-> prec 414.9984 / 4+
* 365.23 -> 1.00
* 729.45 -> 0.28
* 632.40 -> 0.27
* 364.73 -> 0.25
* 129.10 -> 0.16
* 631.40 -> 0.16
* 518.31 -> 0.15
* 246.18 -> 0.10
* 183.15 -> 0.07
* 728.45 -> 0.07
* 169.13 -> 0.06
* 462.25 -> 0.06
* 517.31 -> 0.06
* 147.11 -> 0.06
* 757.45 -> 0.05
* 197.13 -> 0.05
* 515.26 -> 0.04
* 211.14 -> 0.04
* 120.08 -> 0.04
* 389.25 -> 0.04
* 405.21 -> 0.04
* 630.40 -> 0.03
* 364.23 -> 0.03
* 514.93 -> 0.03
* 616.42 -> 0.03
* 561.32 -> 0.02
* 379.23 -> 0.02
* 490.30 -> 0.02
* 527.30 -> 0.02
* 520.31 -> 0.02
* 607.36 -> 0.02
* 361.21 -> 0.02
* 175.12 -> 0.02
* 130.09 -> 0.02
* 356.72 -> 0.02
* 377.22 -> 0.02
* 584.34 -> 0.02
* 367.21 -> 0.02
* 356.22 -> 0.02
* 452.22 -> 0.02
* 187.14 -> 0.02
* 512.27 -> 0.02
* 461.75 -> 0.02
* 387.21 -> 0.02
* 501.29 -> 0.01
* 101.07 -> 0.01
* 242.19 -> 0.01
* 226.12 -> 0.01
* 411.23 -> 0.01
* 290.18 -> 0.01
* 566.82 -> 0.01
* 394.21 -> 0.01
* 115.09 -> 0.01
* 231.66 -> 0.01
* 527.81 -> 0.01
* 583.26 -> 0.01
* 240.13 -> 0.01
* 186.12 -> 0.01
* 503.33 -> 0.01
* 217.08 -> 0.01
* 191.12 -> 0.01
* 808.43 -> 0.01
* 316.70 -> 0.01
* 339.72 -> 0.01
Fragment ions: 147.11 [y1 +K] | 246.18 [y2 +V] | 361.21 [y3 +D] | 462.25 [y4 +T] | 561.32 [y5 +V] | 757.45 [y7 +PV] | 379.23 [y7 2+] | 584.34 [y11 2+] | 242.19 [b2 +IK] | 389.25 [b3 +F] | 490.30 [b4 +T] | 129.10 [y1-H2O] | 130.09 [y1-NH3] | 527.30 [y10-NH3 2+] | 186.12 [b3-H2O 2+] | 101.07 [immonium Q] | 120.08 [immonium F]
Assignment: IKFTPQGKPVVTDVK
Confidence in the match: strong
PTMs: none; Calculated monoisotopic mass: 1655.9610 Da; Intensity explained: 19%; Bond coverage: 9 of 14; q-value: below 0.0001; Protein match: Small ribosomal subunit protein uS8 (rpsH, B2UQM4); Location: 65-79; Protein's organism: Akkermansia muciniphila; Observed mass: 1655.964 Da

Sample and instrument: The sample was prepared from Akkermansia muciniphila ATCC BAA-835. Recorded for this sample: strain: MucT (ATCC BAA-835); material: cells; medium: basal medium; treatment: vehicle control; time: 21 h. The digestion used trypsin. Instrument: Orbitrap Exploris 480, HCD.